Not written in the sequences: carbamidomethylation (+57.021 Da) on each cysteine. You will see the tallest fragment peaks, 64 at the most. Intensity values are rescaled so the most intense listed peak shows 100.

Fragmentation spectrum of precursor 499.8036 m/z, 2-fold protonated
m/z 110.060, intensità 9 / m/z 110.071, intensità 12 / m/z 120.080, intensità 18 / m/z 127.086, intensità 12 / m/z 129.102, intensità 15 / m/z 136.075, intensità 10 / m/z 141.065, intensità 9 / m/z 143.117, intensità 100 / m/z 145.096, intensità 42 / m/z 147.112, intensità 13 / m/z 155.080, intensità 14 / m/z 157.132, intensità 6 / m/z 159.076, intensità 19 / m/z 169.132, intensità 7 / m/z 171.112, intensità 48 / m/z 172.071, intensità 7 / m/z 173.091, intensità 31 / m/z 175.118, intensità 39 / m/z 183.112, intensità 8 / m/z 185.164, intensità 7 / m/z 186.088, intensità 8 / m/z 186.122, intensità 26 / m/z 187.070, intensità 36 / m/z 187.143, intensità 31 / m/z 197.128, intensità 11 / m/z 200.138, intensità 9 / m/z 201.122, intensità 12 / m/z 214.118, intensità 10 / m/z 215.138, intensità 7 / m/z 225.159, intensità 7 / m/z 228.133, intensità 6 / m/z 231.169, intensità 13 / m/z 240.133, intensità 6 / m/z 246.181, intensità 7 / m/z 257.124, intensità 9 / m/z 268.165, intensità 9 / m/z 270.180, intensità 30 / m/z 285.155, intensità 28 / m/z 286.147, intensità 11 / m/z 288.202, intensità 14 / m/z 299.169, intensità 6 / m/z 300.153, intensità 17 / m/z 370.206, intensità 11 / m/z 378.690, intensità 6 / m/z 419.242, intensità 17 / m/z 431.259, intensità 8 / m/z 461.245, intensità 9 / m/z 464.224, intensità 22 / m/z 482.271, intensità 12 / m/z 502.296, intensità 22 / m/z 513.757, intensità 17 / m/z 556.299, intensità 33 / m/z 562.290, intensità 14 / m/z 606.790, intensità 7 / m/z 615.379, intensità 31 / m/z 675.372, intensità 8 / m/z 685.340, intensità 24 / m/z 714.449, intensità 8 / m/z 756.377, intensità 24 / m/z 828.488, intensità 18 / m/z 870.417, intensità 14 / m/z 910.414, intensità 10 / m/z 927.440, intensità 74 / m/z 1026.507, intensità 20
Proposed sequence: GINVLANAVK
Posterior probability: 99%
Not ruled out: none in contention
Mods: none
Intensity explained: 28%
Cleavages seen: 7 of 9
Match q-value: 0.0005
Annotation:
| m/z | ion |
|---|---|
| 147.112 | y1 |
| 246.181 | y2 |
| 431.259 | y4 |
| 502.296 | y5 |
| 615.379 | y6 |
| 714.449 | y7 |
| 828.488 | y8 |
| 171.112 | b2 |
| 285.155 | b3 |
| 129.102 | y1-H2O |
| 143.117 | a2 |
| 257.124 | ANA internal |
| 299.169 | LAN internal |
| 370.206 | LANA internal |
Apparently also in the isolation window: ATLGEVGNAEHMLR, 3+, precursor 499.92. Ions: b2 173.091, y1 175.118, y2 288.202, y3 419.242, y4 556.299, y5 685.340, y6 756.377, y7 870.417, y8 927.440, y9 1026.507

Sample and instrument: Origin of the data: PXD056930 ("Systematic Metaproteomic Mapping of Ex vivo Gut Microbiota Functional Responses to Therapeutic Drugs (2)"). Experimental condition: organism: human gut metagenome; material: feces (ex vivo cultured gut microbiota). enzyme=trypsin. Spectra from Orbitrap Exploris 480, fragmentation method HCD.